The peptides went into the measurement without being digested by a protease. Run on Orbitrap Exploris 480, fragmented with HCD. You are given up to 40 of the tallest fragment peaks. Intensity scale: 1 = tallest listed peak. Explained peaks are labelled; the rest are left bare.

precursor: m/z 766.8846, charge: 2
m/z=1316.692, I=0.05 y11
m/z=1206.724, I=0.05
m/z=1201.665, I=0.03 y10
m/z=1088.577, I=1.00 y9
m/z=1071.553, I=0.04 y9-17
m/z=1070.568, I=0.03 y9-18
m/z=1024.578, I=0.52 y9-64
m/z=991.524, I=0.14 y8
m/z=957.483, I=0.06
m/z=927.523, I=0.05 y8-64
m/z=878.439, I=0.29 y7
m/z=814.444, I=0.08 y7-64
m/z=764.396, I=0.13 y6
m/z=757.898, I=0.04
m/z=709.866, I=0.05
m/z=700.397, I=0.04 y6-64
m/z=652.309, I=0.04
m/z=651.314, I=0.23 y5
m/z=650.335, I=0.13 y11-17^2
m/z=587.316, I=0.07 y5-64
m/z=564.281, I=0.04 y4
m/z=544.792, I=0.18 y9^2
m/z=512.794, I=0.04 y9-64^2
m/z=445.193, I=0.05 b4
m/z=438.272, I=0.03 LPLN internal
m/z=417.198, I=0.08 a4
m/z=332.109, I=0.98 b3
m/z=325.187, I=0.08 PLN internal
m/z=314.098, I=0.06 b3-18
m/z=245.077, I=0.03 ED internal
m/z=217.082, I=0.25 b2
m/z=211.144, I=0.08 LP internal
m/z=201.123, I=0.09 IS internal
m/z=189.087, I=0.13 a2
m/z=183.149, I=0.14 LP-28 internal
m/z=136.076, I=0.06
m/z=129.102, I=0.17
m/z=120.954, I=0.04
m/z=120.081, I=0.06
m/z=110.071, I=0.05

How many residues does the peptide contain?
It has 13 residues.

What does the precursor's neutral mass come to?
Neutral mass = 2 × (m/z − 1.00728) = 1531.755 Da.

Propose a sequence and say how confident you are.
1. SEDLPLNISREM[Oxidation]L (confidence 99%)

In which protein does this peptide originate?
Heat shock protein HSP 90-alpha (HSP90AA1, P07900, Homo sapiens), residues 391 to 403 (shared; other genes: 2).

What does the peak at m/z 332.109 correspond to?
m/z 332.109 is b3: the first 3 residues (SED), charge 1+.

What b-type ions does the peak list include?
b2, b3 and b4.

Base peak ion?
m/z: 1088.577 | Ion: y9 | Description: the last 9 residues (PLNISREML), charge 1+